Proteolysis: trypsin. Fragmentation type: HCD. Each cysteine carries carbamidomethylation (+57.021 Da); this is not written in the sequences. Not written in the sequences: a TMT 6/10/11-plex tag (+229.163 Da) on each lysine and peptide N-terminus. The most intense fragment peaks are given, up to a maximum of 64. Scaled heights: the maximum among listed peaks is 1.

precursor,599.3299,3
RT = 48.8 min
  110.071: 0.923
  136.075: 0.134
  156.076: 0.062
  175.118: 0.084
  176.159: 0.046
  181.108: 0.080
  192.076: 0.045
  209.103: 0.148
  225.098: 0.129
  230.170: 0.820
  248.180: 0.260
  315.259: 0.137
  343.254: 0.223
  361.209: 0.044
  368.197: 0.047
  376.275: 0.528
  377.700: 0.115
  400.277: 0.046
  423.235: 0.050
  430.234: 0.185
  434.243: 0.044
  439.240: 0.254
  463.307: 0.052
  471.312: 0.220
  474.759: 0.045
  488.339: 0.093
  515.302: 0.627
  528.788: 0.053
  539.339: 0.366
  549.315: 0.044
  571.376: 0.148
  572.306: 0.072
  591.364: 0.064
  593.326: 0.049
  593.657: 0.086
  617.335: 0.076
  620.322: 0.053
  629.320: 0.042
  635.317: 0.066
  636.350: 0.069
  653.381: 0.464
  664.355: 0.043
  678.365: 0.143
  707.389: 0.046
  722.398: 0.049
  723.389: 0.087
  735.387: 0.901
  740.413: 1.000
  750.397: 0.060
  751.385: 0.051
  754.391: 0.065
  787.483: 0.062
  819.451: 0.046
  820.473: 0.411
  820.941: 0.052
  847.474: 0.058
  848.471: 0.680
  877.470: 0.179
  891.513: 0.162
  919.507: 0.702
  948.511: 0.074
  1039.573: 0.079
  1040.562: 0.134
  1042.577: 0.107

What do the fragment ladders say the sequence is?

The uncharged mass of the precursor at m/z 599.3299 (3+) is 1794.968 Da.

y series | from C-terminus | start H2O + H+ (19.018):
y1 376.275: +357.257 = K(+229.16)
y2 539.339: +163.064 = Y
y3 653.381: +114.042 = N
y4 740.413: +87.032 = S
y5 877.470: +137.057 = H
y6 948.511: +71.041 = A
From the last y ion to the intact peptide (MH+): 847.46 = a gap that this step does not resolve

In the b series, reading runs from the N-terminus and begins at a proton (1.007):
b1 343.254: +342.247 = L/I with the terminal +229.16
b2 400.277: +57.023 = G
b3 515.302: +115.025 = D
b4 678.365: +163.063 = Y
b5 735.387: +57.022 = G
b6 848.471: +113.084 = L/I
b7 919.507: +71.036 = A

The peptide in the match is IGDYGLAHSNYK, at 1794.967 Da by calculation. The masses do not tell L from I, so that choice is not read from the ladders.

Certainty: very strong
Ions assigned: 110.071 [H immonium]; 136.075 [Y immonium]; 181.108 [int. AH-CO]; 209.103 [int. AH]; 225.098 [int. HS]; 230.170 [whole tag]; 315.259 [a(1)]; 343.254 [b(1)]; 376.275 [y(1)]; 400.277 [b(2)]; 430.234 [y(5)-H2O++]; 439.240 [y(5)++]; 474.759 [y(6)++]; 515.302 [b(3)]; 528.788 [b(8)++]; 539.339 [y(2)]; 572.306 [b(9)++]; 593.326 [precursor-H2O+++]; 593.657 [precursor-NH3+++]; 620.322 [b(10)-H2O++]; 629.320 [b(10)++]; 636.350 [y(3)-NH3]; 653.381 [y(3)]; 678.365 [b(4)]; 707.389 [a(5)]; 722.398 [y(4)-H2O]; 723.389 [y(4)-NH3]; 735.387 [b(5)]; 740.413 [y(4)]; 820.473 [a(6)]; 848.471 [b(6)]; 877.470 [y(5)]; 891.513 [a(7)]; 919.507 [b(7)]; 948.511 [y(6)]